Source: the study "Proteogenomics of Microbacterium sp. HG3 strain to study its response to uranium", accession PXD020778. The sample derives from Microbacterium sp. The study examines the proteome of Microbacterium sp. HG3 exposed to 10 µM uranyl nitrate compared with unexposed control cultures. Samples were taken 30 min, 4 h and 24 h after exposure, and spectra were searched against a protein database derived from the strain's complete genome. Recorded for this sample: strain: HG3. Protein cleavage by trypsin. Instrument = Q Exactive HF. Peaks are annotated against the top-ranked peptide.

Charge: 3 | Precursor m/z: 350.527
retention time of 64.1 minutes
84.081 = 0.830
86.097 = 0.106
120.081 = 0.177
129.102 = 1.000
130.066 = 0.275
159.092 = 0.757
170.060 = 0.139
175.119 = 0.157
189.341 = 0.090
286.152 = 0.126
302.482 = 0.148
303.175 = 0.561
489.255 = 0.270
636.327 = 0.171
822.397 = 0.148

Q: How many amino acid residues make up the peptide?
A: Peptide length = 7 residues.

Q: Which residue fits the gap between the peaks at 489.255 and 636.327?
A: gap=147.072; residue=phenylalanine (F); residue mass=147.068

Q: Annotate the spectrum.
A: {"84.081": "immonium K-NH3", "120.081": "immonium F", "159.092": "immonium W", "175.119": "y1", "286.152": "y2-NH3", "303.175": "y2", "489.255": "y3", "636.327": "y4", "822.397": "y5"}

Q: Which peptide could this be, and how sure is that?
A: VKWFWQR
How sure: secure, 99%

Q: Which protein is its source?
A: Ferritin-like domain-containing protein (NMQ05_11680, A0ACD4B2P1, Microbacterium maritypicum), residues 2 to 8; number of other genes with the same peptide: 1.